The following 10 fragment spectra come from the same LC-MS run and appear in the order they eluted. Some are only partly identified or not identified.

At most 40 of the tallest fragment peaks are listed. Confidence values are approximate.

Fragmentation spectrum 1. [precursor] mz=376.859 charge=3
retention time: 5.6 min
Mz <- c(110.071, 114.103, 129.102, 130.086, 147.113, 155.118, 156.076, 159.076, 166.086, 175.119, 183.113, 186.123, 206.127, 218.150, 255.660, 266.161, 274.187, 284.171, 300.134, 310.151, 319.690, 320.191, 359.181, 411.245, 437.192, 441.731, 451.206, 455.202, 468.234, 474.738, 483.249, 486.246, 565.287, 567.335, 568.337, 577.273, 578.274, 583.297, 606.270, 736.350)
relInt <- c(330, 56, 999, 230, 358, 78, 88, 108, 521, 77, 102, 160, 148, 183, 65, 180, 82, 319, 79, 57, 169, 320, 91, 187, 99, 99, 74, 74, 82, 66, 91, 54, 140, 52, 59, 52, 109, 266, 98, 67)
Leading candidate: VM[Oxidation]GGGKPW[Oxidation]HK
Chance of being right: 0.75
Assigned peaks: y1 +K at 147.113; y2 +H at 284.171; y3 +W[Oxidation] at 486.246; y4 +P at 583.297; y8 2+ at 441.731; y1-H2O at 129.102; y1-NH3 at 130.086; y2-H2O at 266.161; y3-H2O at 468.234; y4-H2O at 565.287; b2-CH4SO at 183.113; internal PW[Oxidation]H at 437.192; Imm-H at 110.071

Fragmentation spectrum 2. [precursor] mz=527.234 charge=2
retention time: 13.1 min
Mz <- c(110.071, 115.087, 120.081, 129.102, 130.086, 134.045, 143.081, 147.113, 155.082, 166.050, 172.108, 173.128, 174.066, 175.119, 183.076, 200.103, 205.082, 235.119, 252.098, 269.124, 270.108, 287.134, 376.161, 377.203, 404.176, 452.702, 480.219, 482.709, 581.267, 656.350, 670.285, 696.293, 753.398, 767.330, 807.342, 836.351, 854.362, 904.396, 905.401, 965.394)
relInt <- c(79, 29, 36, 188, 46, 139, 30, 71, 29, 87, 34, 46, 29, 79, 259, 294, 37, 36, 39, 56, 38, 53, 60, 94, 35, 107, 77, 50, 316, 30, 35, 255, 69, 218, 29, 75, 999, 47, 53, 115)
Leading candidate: AQSADTSW[Dioxidation]R
Chance of being right: 0.90
Mods: dioxidation on W8 | Molecular formula: C42H64N14O18
Assigned peaks: y1 +R at 175.119; y3 +SW[Dioxidation] at 480.219; y4 +T at 581.267; y5 +D at 696.293; y6 +A at 767.330; y7 +S at 854.362; b2 +AQ at 200.103; b3 +S at 287.134; y2-NH3 at 376.161; y7-H2O at 836.351; y8-NH3 at 965.394; y8-H2O 2+ at 482.709; b2-NH3 at 183.076; b3-H2O at 269.124; b3-NH3 at 270.108; a2 at 172.108

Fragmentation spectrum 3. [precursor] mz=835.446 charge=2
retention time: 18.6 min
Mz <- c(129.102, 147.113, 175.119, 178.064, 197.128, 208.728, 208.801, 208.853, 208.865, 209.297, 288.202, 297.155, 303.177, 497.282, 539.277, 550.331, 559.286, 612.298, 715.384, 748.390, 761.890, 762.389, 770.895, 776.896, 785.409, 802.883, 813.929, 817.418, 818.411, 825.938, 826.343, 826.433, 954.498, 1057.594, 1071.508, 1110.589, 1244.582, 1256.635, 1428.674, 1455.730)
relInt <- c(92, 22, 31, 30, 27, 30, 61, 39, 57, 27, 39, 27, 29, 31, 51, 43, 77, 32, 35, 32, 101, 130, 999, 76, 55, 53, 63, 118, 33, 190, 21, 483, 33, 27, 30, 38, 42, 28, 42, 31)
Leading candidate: VPAQSESVRRPWEK selected as M+1
Chance of being right: 0.90
Mods: none | Molecular formula: C73H117N23O22
Assigned peaks: y1 +K at 147.113; y4 +PWE at 559.286; y5 +R at 715.384; y8 +SVR at 1057.594; y13 2+ at 785.409; b2 +VP at 197.128; b6 at 612.298; b9 +SVR at 954.498; b10 +R at 1110.589; b13 2+ +PWE at 761.890; y1-H2O at 129.102; y10-NH3 at 1256.635; y12-NH3 at 1455.730; y13-NH3 2+ at 776.896; precursor-H2O 2+ at 825.938; precursor-NH3 2+ at 826.433; internal PAQ at 297.155; b13 2+ iso1 at 762.389

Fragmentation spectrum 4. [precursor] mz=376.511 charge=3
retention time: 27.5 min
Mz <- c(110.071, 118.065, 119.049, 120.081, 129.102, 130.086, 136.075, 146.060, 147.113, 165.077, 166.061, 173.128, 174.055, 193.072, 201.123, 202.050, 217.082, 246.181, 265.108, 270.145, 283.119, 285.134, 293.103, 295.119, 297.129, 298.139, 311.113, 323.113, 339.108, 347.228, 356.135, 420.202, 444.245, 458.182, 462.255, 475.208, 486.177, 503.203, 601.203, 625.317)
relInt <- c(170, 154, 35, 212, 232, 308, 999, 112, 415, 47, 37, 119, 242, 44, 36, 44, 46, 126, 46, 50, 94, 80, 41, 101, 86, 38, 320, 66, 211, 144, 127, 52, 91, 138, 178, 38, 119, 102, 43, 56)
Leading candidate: W[Dioxidation]HFYDTVK
Chance of being right: 0.90
Mods: dioxidation on W1 | Molecular formula: C54H70N12O15
Assigned peaks: y1 +K at 147.113; y2 +V at 246.181; y3 +T at 347.228; y4 +D at 462.255; y5 +Y at 625.317; b2 +W[Dioxidation]H at 356.135; b3 +F at 503.203; y1-H2O at 129.102; y1-NH3 at 130.086; y4-H2O at 444.245; a3 at 475.208; internal TV-CO at 173.128; internal TV at 201.123; internal DT at 217.082; internal HF at 285.134; Imm-H at 110.071; Imm-F at 120.081; Imm-Y at 136.075

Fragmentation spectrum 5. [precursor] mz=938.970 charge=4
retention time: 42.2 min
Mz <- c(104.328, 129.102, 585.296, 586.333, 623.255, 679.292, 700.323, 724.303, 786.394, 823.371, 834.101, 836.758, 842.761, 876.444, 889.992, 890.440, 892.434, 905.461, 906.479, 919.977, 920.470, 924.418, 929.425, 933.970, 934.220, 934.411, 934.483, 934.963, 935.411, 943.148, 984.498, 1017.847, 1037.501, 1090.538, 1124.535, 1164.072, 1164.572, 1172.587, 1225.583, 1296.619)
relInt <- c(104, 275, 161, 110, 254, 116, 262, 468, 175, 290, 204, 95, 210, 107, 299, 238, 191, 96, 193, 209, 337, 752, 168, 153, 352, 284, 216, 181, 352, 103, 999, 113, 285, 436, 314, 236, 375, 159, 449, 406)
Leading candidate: RIAEDDGKPRPAFSNALEPDFKATSITVTGSGSC[Carbamidomethyl]R selected as M+2
Chance of being right: 0.90
Mods: carbamidomethylation on C34 | Molecular formula: C159H256N48O55S
Assigned peaks: y6 at 623.255; y7 +T at 724.303; y8 +V at 823.371; y9 +T at 924.418; y10 +I at 1037.501; y11 +S at 1124.535; y12 +T at 1225.583; y13 +A at 1296.619; y15 2+ +FK at 786.394; y17 2+ +PD at 892.434; y29 3+ at 1017.847; b5 at 585.296; b6 +D at 700.323; b17 2+ at 919.977; b18 2+ +E at 984.498; b20 2+ +PD at 1090.538; b21 2+ +F at 1164.072; b23 3+ +KA at 842.761; b24 3+ +T at 876.444; b25 3+ +S at 905.461; b26 3+ +I at 943.148; precursor-H2O 4+ at 933.970; precursor-H2O 4+ iso1 at 934.220; b21 2+ iso1 at 1164.572

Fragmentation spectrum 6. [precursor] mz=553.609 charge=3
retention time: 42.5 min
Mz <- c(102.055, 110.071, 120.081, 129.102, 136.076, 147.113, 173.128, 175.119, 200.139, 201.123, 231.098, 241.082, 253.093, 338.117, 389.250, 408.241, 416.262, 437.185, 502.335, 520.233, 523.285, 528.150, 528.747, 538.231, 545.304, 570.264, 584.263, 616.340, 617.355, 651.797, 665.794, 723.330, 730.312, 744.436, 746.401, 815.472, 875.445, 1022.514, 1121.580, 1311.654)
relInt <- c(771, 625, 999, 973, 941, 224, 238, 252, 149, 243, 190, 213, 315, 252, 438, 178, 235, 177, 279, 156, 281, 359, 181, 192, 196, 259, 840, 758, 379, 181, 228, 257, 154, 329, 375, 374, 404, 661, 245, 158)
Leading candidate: VTM[Oxidation]W[Trp->Kynurenin]VFEEDIGGKK
Chance of being right: 0.90
Mods: oxidation on M3 and oxidation to kynurenine on W4 | Molecular formula: C74H115N17O24S
Assigned peaks: y1 +K at 147.113; y4 +GGK at 389.250; y5 +I at 502.335; y6 +D at 617.355; y7 +E at 746.401; y8 +E at 875.445; y9 +F at 1022.514; y10 +V at 1121.580; y11 +W[Trp->Kynurenin] at 1311.654; b2 +VT at 201.123; b4 +M[Oxidation]W[Trp->Kynurenin] at 538.231; y1-H2O at 129.102; a2 at 173.128; internal M[Oxidation]W[Trp->Kynurenin]V at 437.185; Imm-E at 102.055; Imm-F at 120.081

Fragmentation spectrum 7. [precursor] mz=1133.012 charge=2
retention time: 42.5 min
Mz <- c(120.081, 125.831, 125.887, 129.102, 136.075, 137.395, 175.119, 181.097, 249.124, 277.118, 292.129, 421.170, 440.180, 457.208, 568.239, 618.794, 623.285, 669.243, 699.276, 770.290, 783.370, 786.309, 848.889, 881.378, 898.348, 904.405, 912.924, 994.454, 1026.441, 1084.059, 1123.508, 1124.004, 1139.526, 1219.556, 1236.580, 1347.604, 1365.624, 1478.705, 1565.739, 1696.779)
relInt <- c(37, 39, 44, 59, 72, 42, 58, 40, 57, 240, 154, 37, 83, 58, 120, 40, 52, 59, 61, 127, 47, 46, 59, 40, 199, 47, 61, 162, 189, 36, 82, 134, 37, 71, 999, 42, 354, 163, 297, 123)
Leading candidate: FEYQMSLEPIKQTC[Carbamidomethyl]C[Carbamidomethyl]SSR selected as M+1
Chance of being right: 0.99
Mods: carbamidomethylation on C14 and carbamidomethylation on C15 | Molecular formula: C95H150N26O32S3
Assigned peaks: y1 +R at 175.119; y5 at 669.243; y6 +T at 770.290; y7 +Q at 898.348; y8 +K at 1026.441; y9 +I at 1139.526; y10 +P at 1236.580; y10 2+ at 618.794; y11 +E at 1365.624; y12 +L at 1478.705; y13 +S at 1565.739; y13 2+ at 783.370; y14 +M at 1696.779; y14 2+ at 848.889; y15 2+ +Q at 912.924; y16 2+ +Y at 994.454; b2 +FE at 277.118; b3 +Y at 440.180; b4 +Q at 568.239; b5 +M at 699.276; b6 +S at 786.309; y10-NH3 at 1219.556; y11-H2O at 1347.604; y15-NH3 2+ at 904.405; b7-H2O at 881.378; a2 at 249.124; precursor-H2O 2+ at 1123.508; precursor-NH3 2+ at 1124.004; internal YQ at 292.129; internal EYQ at 421.170; Imm-F at 120.081; Imm-Y at 136.075

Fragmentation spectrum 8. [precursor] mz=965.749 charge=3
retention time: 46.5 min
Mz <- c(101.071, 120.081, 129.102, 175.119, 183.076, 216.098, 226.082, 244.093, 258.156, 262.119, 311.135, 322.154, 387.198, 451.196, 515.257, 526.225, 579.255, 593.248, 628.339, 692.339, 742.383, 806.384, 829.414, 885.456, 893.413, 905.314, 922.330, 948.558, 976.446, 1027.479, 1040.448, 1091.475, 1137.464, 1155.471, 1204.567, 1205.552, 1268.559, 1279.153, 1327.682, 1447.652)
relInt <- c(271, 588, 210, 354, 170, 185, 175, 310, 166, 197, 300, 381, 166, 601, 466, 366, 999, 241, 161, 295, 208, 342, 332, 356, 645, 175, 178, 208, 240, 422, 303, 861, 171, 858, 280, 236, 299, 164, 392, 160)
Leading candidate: EAQNTC[Carbamidomethyl]AMLTTFNEIDM[Dioxidation]SNIQEM[Oxidation]R
Chance of being right: 0.40
Assigned peaks: y1 +R at 175.119; y2 +M[Oxidation] at 322.154; y3 +E at 451.196; y4 +Q at 579.255; y5 +I at 692.339; y6 +N at 806.384; y7 +S at 893.413; y2-CH4SO at 258.156; y3-CH4SO at 387.198; y4-CH4SO at 515.257; y5-CH4SO at 628.339; y6-CH4SO at 742.383; y7-CH4SO at 829.414; b2-H2O at 183.076; b3-H2O at 311.135; b5-H2O at 526.225; Imm-Q at 101.071; Imm-F at 120.081

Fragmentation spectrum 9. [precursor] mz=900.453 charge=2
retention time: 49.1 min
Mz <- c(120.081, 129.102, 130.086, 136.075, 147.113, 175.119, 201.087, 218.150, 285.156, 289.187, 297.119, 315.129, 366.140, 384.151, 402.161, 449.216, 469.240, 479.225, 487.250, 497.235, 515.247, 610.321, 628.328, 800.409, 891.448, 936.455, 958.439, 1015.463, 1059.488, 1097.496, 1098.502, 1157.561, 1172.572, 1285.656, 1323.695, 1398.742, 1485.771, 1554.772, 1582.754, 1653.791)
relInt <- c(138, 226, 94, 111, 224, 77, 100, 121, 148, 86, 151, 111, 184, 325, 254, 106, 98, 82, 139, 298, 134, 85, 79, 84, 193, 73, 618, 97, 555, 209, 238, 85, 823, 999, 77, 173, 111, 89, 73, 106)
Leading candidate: unidentified

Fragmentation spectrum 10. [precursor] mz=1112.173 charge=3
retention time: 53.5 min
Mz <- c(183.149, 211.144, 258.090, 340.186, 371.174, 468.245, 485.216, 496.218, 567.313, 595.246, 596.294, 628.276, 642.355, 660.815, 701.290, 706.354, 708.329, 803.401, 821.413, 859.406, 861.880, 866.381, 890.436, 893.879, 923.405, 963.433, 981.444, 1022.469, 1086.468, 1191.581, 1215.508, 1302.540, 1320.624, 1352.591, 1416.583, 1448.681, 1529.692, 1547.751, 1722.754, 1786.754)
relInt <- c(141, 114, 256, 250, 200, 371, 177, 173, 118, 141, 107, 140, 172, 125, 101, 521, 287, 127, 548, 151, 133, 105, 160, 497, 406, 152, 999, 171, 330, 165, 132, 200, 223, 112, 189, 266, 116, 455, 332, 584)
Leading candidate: EAEHQLLC[Carbamidomethyl]PLEQVPC[Carbamidomethyl]LNSEYGC[Carbamidomethyl]PLSM[Oxidation]SR selected as M+1
Chance of being right: 0.99
Mods: carbamidomethylation on C8, carbamidomethylation on C15, carbamidomethylation on C22 and oxidation on M26 | Molecular formula: C139H221N39O48S4
Assigned peaks: y4 at 496.218; y6 +PL at 706.354; y7 +C[Carbamidomethyl] at 866.381; y8 +G at 923.405; y9 +Y at 1086.468; y10 +E at 1215.508; y11 +S at 1302.540; y12 +N at 1416.583; y15 +PC[Carbamidomethyl]L at 1786.754; y15 2+ at 893.879; b5 at 595.246; b6 +L at 708.329; b7 +L at 821.413; b8 +C[Carbamidomethyl] at 981.444; b10 +PL at 1191.581; b10 2+ at 596.294; b11 +E at 1320.624; b11 2+ at 660.815; b12 +Q at 1448.681; b13 +V at 1547.751; y6-CH4SO at 642.355; y8-CH4SO at 859.406; y9-CH4SO at 1022.469; y12-CH4SO at 1352.591; y15-CH4SO at 1722.754; y15-CH4SO 2+ at 861.880; b7-H2O at 803.401; b8-H2O at 963.433; internal PL-CO at 183.149; internal PL at 211.144; internal C[Carbamidomethyl]P at 258.090; internal PLE at 340.186; internal LC[Carbamidomethyl]P at 371.174; internal PLEQ at 468.245; internal QVPC[Carbamidomethyl] at 485.216; internal PLEQV at 567.313; internal PC[Carbamidomethyl]LNSE at 701.290

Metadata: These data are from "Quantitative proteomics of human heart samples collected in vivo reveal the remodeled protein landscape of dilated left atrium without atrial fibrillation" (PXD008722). The sample was taken from Homo sapiens. Conditions of this sample: material: right atrium biopsy; clinical group: mitral valve regurgitation; fraction: 12. The digestion used trypsin. Acquired on Q Exactive with HCD.